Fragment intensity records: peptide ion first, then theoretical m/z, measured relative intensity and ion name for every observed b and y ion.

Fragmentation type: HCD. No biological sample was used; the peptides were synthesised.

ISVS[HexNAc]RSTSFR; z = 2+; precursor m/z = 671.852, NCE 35
175.119 999 y1
201.123 170 b2
322.187 110 y2
377.204 140 y6^2+
510.267 50 y4
522.259 110 y7^2+
571.794 110 y8^2+
597.299 400 y5
615.310 150 y9^2+
1021.516 60 b8
1168.584 190 b9

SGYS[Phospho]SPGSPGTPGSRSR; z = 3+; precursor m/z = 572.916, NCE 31
145.061 20 b2
175.119 30 y1
262.151 20 y2
308.124 30 b3
330.183 30 y6^2+
409.217 10 y8^2+
457.744 150 y9^2+
501.260 50 y10^2+
529.771 110 y11^2+
578.297 999 y12^2+
621.813 180 y13^2+
659.358 30 y6
705.312 50 y14^2+
914.480 10 y9
957.335 20 b10

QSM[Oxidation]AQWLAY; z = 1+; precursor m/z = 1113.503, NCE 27
363.133 272 b3
434.170 999 b4
562.229 854 b5
748.308 908 b6
861.392 890 b7

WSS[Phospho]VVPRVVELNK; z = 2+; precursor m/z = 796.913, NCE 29
147.113 180 y1
261.156 380 y2
274.119 70 b2
374.240 190 y3
441.117 70 b3
477.790 60 y8^2+
503.282 140 y4
576.859 130 y10^2+
610.297 100 b10^2+
660.358 190 y11^2+
703.874 70 y12^2+
954.573 999 y8
1053.641 280 y9
1152.710 140 y10
1219.587 80 b10
1332.671 110 b11

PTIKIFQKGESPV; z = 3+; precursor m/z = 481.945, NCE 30
118.086 60 y1
199.108 193 b2
215.139 999 y2
277.189 12 b5^2+
302.171 96 y3
312.192 48 b3
350.723 24 b6^2+
440.287 96 b4
478.800 36 b8^2+
507.311 36 b9^2+
553.371 84 b5
566.822 120 y10^2+
571.832 108 b10^2+
615.348 578 b11^2+
623.364 72 y11^2+
663.874 12 b12^2+
673.888 144 y12^2+
700.439 48 b6
828.498 72 b7
891.457 72 y8
956.593 12 b8
1004.541 36 y9
1132.636 60 y10

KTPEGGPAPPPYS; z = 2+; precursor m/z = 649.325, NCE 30
106.050 30 y1
230.150 60 b2
269.113 30 y2
366.166 350 y3
369.693 60 b8^2+
418.219 310 b9^2+
456.245 30 b4
463.219 849 y4
466.745 400 b10^2+
515.272 210 b11^2+
560.271 999 y5
570.288 30 b6
596.803 70 b12^2+
738.378 979 b8
785.383 20 y8
835.431 320 b9
932.484 160 b10
1068.500 70 y11

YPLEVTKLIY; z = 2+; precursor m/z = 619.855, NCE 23
182.081 366 y1
261.123 197 b2
295.165 281 y2
374.207 98 b3
408.249 42 y3
472.776 141 b8^2+
489.797 56 y8^2+
503.250 155 b4
529.318 999 b9^2+
536.344 56 y4
538.324 732 y9^2+
602.318 155 b5
637.392 113 y5
703.366 56 b6
736.460 197 y6
831.461 127 b7
865.503 225 y7
944.545 464 b8
978.587 281 y8
1057.629 324 b9
1075.640 56 y9

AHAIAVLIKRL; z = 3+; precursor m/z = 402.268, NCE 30
208.653 40 y3^2+
209.103 719 b2
265.195 220 y4^2+
280.140 250 b3
288.203 90 y2
321.737 230 y5^2+
371.271 90 y6^2+
393.224 290 b4
406.789 160 y7^2+
416.298 829 y3
463.331 70 y8^2+
464.262 539 b5
498.850 190 y9^2+
529.382 999 y4
563.330 430 b6
642.466 749 y5
676.414 60 b7
741.535 170 y6
812.572 370 y7
925.656 50 y8
996.693 30 y9

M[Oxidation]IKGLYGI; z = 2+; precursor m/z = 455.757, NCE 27
132.102 759 y1
189.123 999 y2
261.127 100 b2
352.187 100 y3
446.243 100 b4
559.327 410 b5
650.387 190 y6
722.391 500 b6
779.412 440 b7

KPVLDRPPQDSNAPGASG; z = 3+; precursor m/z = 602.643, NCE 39
163.071 999 y2
226.155 170 b2
234.108 40 y3
291.130 20 y4
325.223 110 b3
388.183 380 y5
438.307 70 b4
516.303 30 b9^2+
573.817 160 b10^2+
617.333 170 b11^2+
674.354 819 b12^2+
709.436 80 b6
709.873 639 b13^2+
786.910 230 b15^2+
1031.600 30 b9
1146.627 40 b10
1418.739 30 b13

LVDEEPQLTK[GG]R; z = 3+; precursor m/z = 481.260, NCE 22
175.119 20 y1
213.160 320 b2
259.656 50 y3^2+
316.198 40 y4^2+
328.187 40 b3
380.227 10 y5^2+
417.257 70 y2
428.754 649 y6^2+
457.229 30 b4
493.275 50 y7^2+
518.305 400 y3
557.796 60 y8^2+
586.272 150 b5
615.310 999 y9^2+
631.389 310 y4
664.844 270 y10^2+
683.325 40 b6
759.447 30 y5
811.383 110 b7
856.500 230 y6
985.543 20 y7

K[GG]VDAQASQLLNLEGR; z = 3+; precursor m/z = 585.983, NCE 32
175.119 40 y1
232.140 210 y2
264.642 20 b4^2+
328.672 140 b5^2+
342.214 80 b2
351.201 30 y6^2+
361.183 170 y3
364.190 120 b6^2+
407.706 80 b7^2+
457.241 80 b3
471.736 50 b8^2+
474.267 250 y4
528.278 180 b4
588.310 939 y5
656.336 360 b5
701.394 999 y6
727.373 240 b6
814.478 589 y7
942.464 320 b8
1029.569 110 y9
1055.548 120 b9
1100.606 20 y10